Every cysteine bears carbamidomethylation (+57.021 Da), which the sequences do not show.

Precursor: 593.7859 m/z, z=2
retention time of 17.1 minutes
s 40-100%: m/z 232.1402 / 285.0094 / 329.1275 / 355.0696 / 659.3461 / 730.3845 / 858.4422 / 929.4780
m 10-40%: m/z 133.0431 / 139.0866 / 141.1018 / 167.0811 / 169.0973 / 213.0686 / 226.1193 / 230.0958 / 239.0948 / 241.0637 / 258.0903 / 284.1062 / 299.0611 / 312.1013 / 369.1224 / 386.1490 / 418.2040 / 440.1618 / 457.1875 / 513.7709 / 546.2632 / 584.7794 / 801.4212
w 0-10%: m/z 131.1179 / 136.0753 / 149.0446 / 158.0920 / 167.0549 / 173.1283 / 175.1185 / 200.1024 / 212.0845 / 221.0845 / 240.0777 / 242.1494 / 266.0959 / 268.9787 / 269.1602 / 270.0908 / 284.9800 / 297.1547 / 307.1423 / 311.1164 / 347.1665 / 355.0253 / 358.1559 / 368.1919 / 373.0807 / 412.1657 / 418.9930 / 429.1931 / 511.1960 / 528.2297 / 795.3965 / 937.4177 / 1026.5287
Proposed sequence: CPAGAALQADGR
ID confidence: high, 99%
Modifications: only the fixed ones
Theoretical neutral mass: 1185.5561 Da
Error: +1.0 ppm
Matched intensity: 64%
From protein: Thrombomodulin (THBD, P07204)
Residues: 267-278
Taxon: Homo sapiens
Peak labels: 175.1185 is y1+ +R | 232.1402 is y2+ +G | 347.1665 is y3+ +D | 418.2040 is y4+ +A | 546.2632 is y5+ +Q | 659.3461 is y6+ +L | 730.3845 is y7+ +A | 801.4212 is y8+ +A | 858.4422 is y9+ +G | 929.4780 is y10+ +A | 1026.5287 is y11+ +P | 513.7709 is y11++ | 258.0903 is b2+ +CP | 329.1275 is b3+ +A | 386.1490 is b4+ +G | 457.1875 is b5+ +A | 158.0920 is y1-NH3+ | 240.0777 is b2-H2O+ | 311.1164 is b3-H2O+ | 937.4177 is b10-H2O+ | 133.0431 is a1+ | 230.0958 is a2+ | 358.1559 is a4+ | 429.1931 is a5+ | 584.7794 is parent-H2O++ | 141.1018 is internal PA-CO | 169.0973 is internal PA | 200.1024 is internal QA | 226.1193 is internal PAG | 242.1494 is internal LQ | 297.1547 is internal PAGA | 368.1919 is internal PAGAA

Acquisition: The sample was obtained from Homo sapiens. Sample conditions: material: urine; clinical group: healthy; extract: protein fraction (ultrafiltration retentate, digested); fraction: fraction 3-5; method: LC-MS/MS, Q Exactive. Fragmentation technique: HCD.